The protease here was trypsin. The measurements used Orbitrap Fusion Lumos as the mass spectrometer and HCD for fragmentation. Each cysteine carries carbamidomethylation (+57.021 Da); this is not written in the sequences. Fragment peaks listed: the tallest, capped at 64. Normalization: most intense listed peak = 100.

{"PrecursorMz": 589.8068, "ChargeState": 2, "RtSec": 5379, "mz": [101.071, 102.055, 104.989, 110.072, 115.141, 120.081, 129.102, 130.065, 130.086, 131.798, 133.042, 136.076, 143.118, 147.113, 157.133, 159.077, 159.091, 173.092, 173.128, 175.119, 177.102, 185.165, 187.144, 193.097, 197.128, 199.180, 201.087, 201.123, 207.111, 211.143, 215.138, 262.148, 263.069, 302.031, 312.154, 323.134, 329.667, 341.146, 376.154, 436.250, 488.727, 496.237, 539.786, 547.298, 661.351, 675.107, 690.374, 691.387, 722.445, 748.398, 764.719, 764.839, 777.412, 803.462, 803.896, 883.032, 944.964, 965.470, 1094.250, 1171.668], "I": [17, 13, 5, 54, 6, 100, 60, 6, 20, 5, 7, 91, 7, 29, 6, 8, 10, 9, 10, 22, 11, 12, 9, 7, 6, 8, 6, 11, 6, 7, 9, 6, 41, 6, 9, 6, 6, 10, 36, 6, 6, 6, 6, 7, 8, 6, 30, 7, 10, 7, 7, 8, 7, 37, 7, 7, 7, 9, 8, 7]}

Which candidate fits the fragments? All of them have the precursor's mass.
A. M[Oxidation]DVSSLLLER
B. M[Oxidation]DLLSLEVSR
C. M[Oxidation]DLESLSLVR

B, which is M[Oxidation]DLLSLEVSR.

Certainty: 0.98
Fragment annotation:
mz,ion
102.055,Imm-E
175.119,y1
262.148,y2
263.069,b2
312.154,b3-CH4SO
376.154,b3
690.374,y6
803.462,y7